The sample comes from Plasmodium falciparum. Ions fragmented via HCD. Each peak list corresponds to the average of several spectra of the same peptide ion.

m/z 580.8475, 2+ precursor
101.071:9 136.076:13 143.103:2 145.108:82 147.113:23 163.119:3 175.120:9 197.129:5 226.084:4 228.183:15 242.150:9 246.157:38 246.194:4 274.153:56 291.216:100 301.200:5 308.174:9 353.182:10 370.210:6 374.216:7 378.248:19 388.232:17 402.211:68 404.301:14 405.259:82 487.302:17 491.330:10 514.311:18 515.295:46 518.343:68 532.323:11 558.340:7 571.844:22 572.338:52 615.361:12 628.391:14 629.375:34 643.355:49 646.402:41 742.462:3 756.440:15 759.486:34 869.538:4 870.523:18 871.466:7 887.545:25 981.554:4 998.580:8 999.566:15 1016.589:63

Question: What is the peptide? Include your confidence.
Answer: (+144.10)-EQLQLNK(+144.10) (prob. 99%)

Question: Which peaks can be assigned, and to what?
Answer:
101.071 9 Q immonium
136.076 13 unknown
143.103 2 unknown
145.108 82 whole tag
147.113 23 unknown
163.119 3 unknown
175.120 9 unknown
197.129 5 unknown
226.084 4 unknown
228.183 15 unknown
242.150 9 int QL
246.157 38 a1+
246.194 4 unknown
274.153 56 b1+
291.216 100 y1+
301.200 5 unknown
308.174 9 unknown
353.182 10 unknown
370.210 6 int QLQ
374.216 7 a2+
378.248 19 unknown
388.232 17 y2-NH3+
402.211 68 b2+
404.301 14 unknown
405.259 82 y2+
487.302 17 a3+
491.330 10 unknown
514.311 18 unknown
515.295 46 b3+
518.343 68 y3+
532.323 11 unknown
558.340 7 unknown
571.844 22 precursor-H2O++
572.338 52 precursor-NH3++
615.361 12 a4+
628.391 14 y4-H2O+
629.375 34 y4-NH3+
643.355 49 b4+
646.402 41 y4+
742.462 3 y5-NH3+
756.440 15 b5+
759.486 34 y5+
869.538 4 unknown
870.523 18 y6-NH3+
871.466 7 unknown
887.545 25 y6+
981.554 4 unknown
998.580 8 unknown
999.566 15 unknown
1016.589 63 unknown

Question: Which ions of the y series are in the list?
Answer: y1, y2, y3, y4, y5 and y6.

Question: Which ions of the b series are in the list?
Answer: b1, b2, b3, b4 and b5.